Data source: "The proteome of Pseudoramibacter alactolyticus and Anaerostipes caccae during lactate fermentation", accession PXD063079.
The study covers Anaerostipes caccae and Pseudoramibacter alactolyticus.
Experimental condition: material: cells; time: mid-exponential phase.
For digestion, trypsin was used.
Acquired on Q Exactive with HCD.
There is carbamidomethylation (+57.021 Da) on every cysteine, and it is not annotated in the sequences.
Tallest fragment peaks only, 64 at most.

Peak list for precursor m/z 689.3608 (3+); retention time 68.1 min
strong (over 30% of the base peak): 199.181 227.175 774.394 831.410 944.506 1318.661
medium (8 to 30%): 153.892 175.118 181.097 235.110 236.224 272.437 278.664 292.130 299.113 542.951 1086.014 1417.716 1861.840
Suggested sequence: LLYQMVCTLLGGELYHR
Certainty: strong, 90%
Competing matches: nothing close
Mods: only the fixed ones
Monoisotopic mass: 2065.0489 Da
Precursor mass error: +5.6 ppm
Explained intensity: 73%
Bonds covered: 7 of 16
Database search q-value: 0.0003
Protein match: Uncharacterized protein (ANACAC_02584, B0MG74)
Taxon: Anaerostipes caccae
Measured neutral mass: 2065.061 Da
Order taken from the database: Y3-M5, C7-L9, G12-H16
Labelled peaks: {"y(1)": 175.12, "a(2)": 199.18, "b(2)": 227.18, "int. YQ": 292.13, "y(6)": 774.39, "y(7)": 831.41, "y(8)": 944.51, "y(11)": 1318.66, "y(12)": 1417.72}